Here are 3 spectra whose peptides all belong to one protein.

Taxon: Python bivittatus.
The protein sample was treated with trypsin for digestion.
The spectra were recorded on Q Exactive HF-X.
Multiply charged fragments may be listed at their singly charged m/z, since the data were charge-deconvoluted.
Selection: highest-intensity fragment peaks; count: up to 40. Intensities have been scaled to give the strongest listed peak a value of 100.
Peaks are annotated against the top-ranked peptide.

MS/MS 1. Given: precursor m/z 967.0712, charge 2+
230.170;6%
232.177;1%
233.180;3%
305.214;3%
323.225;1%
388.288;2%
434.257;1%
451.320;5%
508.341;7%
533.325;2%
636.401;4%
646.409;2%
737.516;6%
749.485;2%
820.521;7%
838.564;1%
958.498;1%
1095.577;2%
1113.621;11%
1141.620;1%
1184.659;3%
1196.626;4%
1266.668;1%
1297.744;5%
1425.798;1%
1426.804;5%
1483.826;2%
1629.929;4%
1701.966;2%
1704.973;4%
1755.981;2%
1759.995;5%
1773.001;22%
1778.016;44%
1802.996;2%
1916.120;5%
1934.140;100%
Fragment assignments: 305.214 [tag ion] | 451.320 [y1] | 508.341 [y2] | 636.401 [y3] | 737.516 [b1] | 749.485 [y4] | 820.521 [y5] | 838.564 [b2] | 1095.577 [y7] | 1113.621 [b4] | 1184.659 [b5] | 1196.626 [y8] | 1297.744 [b6] | 1425.798 [b7]
Potential peptides:
  [TMTpro]-K[TMTpro]TC[Carbamidomethyl]DALQGK[TMTpro] - 99%

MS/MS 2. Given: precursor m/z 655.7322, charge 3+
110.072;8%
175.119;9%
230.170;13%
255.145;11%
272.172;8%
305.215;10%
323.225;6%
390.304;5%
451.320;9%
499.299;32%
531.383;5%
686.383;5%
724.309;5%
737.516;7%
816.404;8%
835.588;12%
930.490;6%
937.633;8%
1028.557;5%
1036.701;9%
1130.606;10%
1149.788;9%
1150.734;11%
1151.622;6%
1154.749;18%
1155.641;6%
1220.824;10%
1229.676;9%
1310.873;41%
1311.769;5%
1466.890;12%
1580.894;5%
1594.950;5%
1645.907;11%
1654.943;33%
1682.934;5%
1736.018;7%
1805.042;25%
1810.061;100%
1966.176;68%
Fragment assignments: 175.119 [y1] | 255.145 [y2-NH3] | 272.172 [y2] | 305.215 [tag ion] | 499.299 [y4] | 737.516 [b1] | 816.404 [y7] | 937.633 [b3] | 1028.557 [y9] | 1036.701 [b4] | 1149.788 [b5] | 1220.824 [b6] | 1466.890 [b8] | 1594.950 [b9]
Potential peptides:
  [TMTpro]-K[TMTpro]VTVLAMDQVPR - 99%

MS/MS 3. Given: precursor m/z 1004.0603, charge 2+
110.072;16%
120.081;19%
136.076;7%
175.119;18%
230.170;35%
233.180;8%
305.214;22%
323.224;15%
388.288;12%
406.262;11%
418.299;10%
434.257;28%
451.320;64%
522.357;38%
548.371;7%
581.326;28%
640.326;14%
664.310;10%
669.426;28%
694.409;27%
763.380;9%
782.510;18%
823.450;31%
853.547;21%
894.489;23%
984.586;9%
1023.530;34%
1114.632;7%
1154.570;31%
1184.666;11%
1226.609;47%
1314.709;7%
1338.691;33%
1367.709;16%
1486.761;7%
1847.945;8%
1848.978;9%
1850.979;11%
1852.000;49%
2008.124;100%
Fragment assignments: 120.081 [Imm-F] | 305.214 [tag ion] | 406.262 [a1] | 434.257 [b1] | 451.320 [y1] | 522.357 [y2] | 581.326 [b2] | 669.426 [y3] | 694.409 [b3] | 782.510 [y4] | 823.450 [b4] | 853.547 [y5] | 894.489 [b5] | 984.586 [y6] | 1023.530 [b6] | 1154.570 [b7] | 1184.666 [y8] | 1338.691 [b9]
Potential peptides:
  [TMTpro]-EFIEAEMALFAK[TMTpro] - 99%

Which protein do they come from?
NAD(P) transhydrogenase, mitochondrial (LOC103052898, A0A9F2NHG5).

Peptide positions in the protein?
KVTVLAMDQVPR (167-178), EFIEAEMALFAK (291-302), KTCDALQGK (1067-1075).

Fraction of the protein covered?
They account for 33 of the protein's 1082 residues (3%).